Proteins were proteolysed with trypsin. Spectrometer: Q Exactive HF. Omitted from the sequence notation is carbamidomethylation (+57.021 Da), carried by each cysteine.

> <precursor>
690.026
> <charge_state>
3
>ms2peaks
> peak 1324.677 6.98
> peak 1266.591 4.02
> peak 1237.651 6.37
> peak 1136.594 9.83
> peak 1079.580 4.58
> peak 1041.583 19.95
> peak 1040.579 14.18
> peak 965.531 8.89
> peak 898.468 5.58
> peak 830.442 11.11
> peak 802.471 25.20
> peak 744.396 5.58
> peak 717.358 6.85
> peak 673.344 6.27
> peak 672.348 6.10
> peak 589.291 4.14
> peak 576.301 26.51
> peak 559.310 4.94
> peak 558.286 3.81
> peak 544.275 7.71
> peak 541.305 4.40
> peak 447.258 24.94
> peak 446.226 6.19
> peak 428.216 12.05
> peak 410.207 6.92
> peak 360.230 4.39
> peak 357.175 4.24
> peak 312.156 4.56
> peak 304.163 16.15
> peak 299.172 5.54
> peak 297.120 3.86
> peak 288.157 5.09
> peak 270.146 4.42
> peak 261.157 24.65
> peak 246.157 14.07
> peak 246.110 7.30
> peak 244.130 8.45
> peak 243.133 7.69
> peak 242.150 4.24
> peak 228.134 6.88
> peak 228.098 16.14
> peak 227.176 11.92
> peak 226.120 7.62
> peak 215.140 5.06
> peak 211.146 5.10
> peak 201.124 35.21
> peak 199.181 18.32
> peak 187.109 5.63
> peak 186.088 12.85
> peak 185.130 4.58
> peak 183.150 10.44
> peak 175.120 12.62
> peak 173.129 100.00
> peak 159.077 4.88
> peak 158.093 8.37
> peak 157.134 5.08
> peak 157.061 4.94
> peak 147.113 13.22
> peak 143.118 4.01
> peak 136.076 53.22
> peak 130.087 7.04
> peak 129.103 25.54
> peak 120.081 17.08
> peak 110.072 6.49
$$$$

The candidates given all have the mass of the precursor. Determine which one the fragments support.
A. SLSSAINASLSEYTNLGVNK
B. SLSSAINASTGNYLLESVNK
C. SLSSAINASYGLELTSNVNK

B, that is, SLSSAINASTGNYLLESVNK. The b and y ions that match come to 11 for A, 18 for B and 11 for C.

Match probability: 99%
Annotated peaks: 147.11: y1, 261.16: y2, 360.23: y3, 447.26: y4, 576.30: y5, 802.47: y7, 965.53: y8, 1079.58: y9, 1136.59: y10, 1237.65: y11, 1324.68: y12, 201.12: b2, 288.16: b3, 446.23: b5, 559.31: b6, 673.34: b7, 744.40: b8, 1266.59: b13, 129.10: y1-18, 130.09: y1-17, 244.13: y2-17, 558.29: y5-18, 672.35: y6-17, 270.15: b3-18, 357.18: b4-18, 428.22: b5-18, 541.31: b6-18, 173.13: a2, 157.13: internal-AI-28, 158.09: internal-NA-28, 159.08: internal-SA, 185.13: internal-AI, 186.09: internal-NA, 187.11: internal-SV, 199.18: internal-LL-28, 215.14: internal-LE-28, 227.18: internal-LL, 228.10: internal-SSA-18, 228.13: internal-IN, 243.13: internal-LE, 246.11: internal-SSA, 299.17: internal-AIN, 136.08: Y immonium